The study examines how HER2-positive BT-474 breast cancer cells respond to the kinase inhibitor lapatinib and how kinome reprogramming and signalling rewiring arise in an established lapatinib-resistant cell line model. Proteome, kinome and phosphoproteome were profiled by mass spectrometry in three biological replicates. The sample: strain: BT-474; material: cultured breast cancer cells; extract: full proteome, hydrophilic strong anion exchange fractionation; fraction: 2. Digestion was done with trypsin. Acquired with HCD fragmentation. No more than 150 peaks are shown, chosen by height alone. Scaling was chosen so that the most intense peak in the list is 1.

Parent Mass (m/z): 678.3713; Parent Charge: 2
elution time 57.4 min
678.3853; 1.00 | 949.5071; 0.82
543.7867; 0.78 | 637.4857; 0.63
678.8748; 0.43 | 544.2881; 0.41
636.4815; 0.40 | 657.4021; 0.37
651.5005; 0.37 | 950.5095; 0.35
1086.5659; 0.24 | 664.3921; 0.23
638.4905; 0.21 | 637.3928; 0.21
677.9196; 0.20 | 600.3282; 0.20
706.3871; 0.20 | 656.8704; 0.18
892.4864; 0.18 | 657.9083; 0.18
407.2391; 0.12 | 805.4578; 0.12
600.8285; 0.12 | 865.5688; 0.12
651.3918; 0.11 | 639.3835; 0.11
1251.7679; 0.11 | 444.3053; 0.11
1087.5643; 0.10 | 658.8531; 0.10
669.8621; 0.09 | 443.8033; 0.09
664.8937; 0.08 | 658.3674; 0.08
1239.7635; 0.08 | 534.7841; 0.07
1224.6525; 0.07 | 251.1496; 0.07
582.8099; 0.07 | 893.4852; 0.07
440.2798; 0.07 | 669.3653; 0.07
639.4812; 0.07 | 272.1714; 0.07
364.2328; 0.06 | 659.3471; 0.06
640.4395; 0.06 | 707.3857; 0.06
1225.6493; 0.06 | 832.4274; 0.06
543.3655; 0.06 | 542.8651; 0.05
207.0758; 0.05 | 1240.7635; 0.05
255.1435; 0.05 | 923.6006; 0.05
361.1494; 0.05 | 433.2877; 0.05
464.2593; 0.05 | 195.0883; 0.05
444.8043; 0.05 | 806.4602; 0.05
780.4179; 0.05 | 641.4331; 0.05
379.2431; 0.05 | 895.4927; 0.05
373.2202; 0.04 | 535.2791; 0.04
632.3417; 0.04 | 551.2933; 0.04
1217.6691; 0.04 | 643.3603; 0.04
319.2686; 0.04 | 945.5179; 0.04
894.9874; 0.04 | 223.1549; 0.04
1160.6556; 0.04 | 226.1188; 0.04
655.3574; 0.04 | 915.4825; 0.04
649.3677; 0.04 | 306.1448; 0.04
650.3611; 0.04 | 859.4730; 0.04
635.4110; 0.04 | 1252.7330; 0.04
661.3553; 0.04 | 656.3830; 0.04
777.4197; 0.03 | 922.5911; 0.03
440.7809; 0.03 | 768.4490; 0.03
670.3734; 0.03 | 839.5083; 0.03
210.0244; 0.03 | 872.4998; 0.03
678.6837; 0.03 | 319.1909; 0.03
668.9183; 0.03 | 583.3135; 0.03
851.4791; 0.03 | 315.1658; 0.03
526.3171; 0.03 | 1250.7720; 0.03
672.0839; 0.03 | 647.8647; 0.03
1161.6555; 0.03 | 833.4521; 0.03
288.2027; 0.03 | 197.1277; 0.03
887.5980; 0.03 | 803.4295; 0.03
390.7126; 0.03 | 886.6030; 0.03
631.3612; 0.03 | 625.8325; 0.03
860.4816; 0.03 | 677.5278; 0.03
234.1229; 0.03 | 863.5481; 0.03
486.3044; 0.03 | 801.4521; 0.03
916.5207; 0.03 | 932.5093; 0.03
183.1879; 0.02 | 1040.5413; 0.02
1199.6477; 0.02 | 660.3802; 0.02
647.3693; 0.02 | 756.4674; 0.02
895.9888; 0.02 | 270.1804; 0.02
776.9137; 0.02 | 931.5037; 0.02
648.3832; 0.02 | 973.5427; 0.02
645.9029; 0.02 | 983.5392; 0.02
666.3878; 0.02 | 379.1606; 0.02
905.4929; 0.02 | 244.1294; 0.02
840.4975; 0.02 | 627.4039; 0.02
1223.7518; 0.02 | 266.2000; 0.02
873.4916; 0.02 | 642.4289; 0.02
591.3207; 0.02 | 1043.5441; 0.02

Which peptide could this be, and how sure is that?
[Carbamyl]-ILHGSVGYLTPR
Match probability: 0.99

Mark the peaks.
- 226.1188: int(GSV-H2O)
- 244.1294: int(GSV)
- 255.1435: y2-NH3
- 270.1804: b2
- 272.1714: y2
- 373.2202: y3
- 379.2431: a3
- 407.2391: b3
- 464.2593: b4
- 486.3044: y4
- 534.7841: y10-H2O(2+)
- 535.2791: y10-NH3(2+)
- 543.7867: y10(2+)
- 544.2881: y10(2+) 13C
- 551.2933: b5
- 591.3207: b11(2+)
- 600.3282: y11(2+)
- 600.8285: y11(2+) 13C
- 631.3612: y5-H2O
- 649.3677: y5
- 650.3611: b6
- 669.3653: precursor-H2O(2+)
- 669.8621: precursor-NH3(2+)
- 706.3871: y6
- 707.3857: y6 13C
- 805.4578: y7
- 806.4602: y7 13C
- 892.4864: y8
- 893.4852: y8 13C
- 931.5037: y9-H2O
- 932.5093: y9-H2O 13C
- 949.5071: y9
- 950.5095: y9 13C
- 1086.5659: y10
- 1087.5643: y10 13C
- 1199.6477: y11

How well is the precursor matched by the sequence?
By calculation the m/z is 678.3751, which means an error of -5.7 ppm.